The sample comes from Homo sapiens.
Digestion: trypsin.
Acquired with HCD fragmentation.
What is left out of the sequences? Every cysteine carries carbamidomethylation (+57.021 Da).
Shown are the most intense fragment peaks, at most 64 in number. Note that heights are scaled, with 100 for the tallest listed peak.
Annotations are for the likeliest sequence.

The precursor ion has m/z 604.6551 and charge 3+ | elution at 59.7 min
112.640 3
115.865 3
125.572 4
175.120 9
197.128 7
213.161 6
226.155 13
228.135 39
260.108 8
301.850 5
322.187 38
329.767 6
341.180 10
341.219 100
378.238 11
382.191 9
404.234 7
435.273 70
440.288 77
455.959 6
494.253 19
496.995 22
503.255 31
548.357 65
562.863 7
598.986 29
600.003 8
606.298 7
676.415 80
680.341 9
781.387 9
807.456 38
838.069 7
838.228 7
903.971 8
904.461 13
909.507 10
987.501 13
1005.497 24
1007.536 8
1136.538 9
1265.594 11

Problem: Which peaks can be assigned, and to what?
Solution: {"y1 +R": 175.120, "y2 +F": 322.187, "y3 +L": 435.273, "y4 +I": 548.357, "y5 +Q": 676.415, "y6 +M": 807.456, "y6 2+": 404.234, "b8": 904.461, "b9 +T": 1005.497, "b9 2+": 503.255, "b10 +M": 1136.538, "b9-H2O": 987.501, "b9-H2O 2+": 494.253, "b12-H2O 2+": 680.341, "a2": 197.128, "parent-NH3 3+": 598.986, "internal PK": 226.155, "internal MQ": 260.108}

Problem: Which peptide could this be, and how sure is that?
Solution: {"[-17.0265]-QLPKPNQDTMQILFR": "99%"}

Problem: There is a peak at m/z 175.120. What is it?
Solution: You are looking at y1 at m/z 175.120, which corresponds to the last residue (R), charge 1+.

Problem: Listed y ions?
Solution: y1, y2, y3, y4, y5 and y6.